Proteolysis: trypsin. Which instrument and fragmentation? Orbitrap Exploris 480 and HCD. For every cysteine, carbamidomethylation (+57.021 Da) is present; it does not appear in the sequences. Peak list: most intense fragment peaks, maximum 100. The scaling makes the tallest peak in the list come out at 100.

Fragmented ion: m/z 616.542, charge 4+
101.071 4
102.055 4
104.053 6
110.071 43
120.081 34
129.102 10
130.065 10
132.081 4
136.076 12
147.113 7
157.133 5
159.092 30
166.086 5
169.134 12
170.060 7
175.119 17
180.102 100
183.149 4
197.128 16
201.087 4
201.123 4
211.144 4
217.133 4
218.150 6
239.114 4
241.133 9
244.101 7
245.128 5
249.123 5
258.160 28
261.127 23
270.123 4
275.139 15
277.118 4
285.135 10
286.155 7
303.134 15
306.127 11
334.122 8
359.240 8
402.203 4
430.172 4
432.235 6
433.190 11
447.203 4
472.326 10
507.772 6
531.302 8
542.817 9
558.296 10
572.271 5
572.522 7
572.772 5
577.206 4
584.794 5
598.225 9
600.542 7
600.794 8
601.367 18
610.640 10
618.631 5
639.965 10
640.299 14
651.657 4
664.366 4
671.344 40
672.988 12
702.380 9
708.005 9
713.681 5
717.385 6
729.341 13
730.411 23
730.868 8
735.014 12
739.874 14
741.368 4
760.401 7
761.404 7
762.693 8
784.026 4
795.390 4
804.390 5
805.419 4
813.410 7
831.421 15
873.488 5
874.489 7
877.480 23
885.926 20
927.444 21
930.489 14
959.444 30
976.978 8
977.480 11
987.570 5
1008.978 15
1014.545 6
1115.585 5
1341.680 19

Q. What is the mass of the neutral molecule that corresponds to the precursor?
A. Result 2462.139 Da; calc: (m/z − 1.00728) × 4.

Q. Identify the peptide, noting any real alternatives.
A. IM[+15.9949]WVM[+15.9949]YEHPETHFEELALR
Confidence: very strong

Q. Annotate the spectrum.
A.
mz,ion
102.06,immonium E
104.05,immonium M
110.07,immonium H
120.08,immonium F
136.08,immonium Y
159.09,immonium W
175.12,y(1)
197.13,b(2)-CH4SO
239.11,int. TH
249.12,int. FE-CO
258.16,int. WV-CO
261.13,b(2)
277.12,int. FE
285.14,int. HF
286.16,int. WV
306.13,int. M[+15.9949]W-CO
334.12,int. M[+15.9949]W
359.24,y(3)
430.17,int. YEH
433.19,int. M[+15.9949]WV
447.20,b(3)
472.33,y(4)
507.77,y(8)²⁺
558.30,y(9)²⁺
577.21,int. M[+15.9949]YEH
600.54,prec-CH4SO⁴⁺
600.79,prec-CH4SO⁴⁺+i
601.37,y(5)
639.97,y(15)³⁺
640.30,y(15)³⁺+i
671.34,y(11)²⁺
672.99,y(16)³⁺
730.41,y(6)
730.87,y(12)-H2O²⁺
735.01,y(17)³⁺
739.87,y(12)²⁺
784.03,y(18)³⁺
795.39,y(13)-H2O²⁺
804.39,y(13)²⁺
877.48,y(7)
885.93,y(14)²⁺
927.44,y(15)-CH4SO²⁺
959.44,y(15)²⁺
976.98,y(16)-CH4SO²⁺
977.48,y(16)-CH4SO²⁺+i
1008.98,y(16)²⁺
1014.55,y(8)
1115.59,y(9)
1341.68,y(11)

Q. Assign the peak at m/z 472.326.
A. m/z 472.326: y(4), the last 4 residues (LALR), charge 1+.